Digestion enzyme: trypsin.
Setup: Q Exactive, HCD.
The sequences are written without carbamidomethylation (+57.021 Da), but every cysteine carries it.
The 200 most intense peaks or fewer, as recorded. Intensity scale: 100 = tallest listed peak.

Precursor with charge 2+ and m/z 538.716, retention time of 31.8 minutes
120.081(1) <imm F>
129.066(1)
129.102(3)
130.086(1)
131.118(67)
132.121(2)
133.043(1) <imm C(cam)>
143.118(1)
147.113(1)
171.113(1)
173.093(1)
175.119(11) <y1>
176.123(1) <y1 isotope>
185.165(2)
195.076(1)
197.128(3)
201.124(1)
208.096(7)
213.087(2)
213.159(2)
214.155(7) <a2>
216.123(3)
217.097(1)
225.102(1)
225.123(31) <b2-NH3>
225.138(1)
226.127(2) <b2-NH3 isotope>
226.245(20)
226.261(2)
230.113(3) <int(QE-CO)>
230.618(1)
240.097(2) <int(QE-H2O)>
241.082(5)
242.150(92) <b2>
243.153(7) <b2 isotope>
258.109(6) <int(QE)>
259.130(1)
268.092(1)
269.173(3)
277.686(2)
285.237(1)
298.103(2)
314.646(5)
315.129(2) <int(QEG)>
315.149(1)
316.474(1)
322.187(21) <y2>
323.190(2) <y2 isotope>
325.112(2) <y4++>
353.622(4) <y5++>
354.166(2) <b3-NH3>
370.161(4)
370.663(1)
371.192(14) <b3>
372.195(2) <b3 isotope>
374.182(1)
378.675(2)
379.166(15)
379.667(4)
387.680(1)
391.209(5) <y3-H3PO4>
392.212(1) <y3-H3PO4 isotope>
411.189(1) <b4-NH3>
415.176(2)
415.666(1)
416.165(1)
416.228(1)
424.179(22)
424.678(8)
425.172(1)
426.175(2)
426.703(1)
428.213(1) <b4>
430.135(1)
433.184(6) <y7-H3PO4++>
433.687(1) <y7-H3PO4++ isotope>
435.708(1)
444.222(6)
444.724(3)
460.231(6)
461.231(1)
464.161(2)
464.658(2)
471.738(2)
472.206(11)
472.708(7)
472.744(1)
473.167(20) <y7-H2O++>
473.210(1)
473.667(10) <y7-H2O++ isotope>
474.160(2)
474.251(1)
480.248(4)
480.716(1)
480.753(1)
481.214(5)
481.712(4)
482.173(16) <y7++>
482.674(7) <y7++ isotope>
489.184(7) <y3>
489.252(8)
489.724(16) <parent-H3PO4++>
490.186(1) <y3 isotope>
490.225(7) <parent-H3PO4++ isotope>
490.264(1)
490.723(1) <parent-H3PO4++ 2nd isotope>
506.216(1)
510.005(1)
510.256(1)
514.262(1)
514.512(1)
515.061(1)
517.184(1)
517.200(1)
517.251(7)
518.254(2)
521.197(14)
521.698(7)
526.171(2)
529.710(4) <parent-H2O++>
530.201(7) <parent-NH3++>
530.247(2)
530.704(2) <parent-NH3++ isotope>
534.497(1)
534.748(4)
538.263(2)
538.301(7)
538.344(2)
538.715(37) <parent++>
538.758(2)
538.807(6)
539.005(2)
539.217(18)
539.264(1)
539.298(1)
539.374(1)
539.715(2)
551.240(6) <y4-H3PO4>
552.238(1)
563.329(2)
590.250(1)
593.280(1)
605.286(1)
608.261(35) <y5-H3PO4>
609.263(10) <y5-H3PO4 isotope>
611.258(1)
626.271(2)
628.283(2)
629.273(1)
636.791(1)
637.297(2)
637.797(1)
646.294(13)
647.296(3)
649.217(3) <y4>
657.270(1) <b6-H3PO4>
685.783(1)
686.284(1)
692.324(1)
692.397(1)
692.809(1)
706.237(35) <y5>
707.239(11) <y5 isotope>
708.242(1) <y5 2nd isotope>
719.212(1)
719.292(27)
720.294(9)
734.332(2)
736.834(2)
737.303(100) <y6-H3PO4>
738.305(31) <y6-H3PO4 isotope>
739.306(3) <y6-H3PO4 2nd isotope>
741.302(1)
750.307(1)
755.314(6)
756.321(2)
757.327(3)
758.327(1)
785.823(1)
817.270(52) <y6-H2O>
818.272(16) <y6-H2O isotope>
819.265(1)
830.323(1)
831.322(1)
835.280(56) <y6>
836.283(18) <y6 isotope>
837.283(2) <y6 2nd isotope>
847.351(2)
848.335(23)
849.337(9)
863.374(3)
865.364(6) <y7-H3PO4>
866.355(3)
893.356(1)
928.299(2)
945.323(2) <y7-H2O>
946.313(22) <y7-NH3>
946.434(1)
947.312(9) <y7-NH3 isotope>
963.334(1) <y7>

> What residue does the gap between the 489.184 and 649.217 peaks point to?
Peak-to-peak difference 160.033; matches cysteine (C) with carbamidomethylation, residue mass 160.031.

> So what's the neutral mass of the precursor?
First m/z − 1.00728, then × 2: 1075.417 Da.

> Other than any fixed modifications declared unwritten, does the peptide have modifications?
Modified: yes (phosphorylation on S6).

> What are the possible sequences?
LQEGCS[Phospho]FR
Certainty: 99%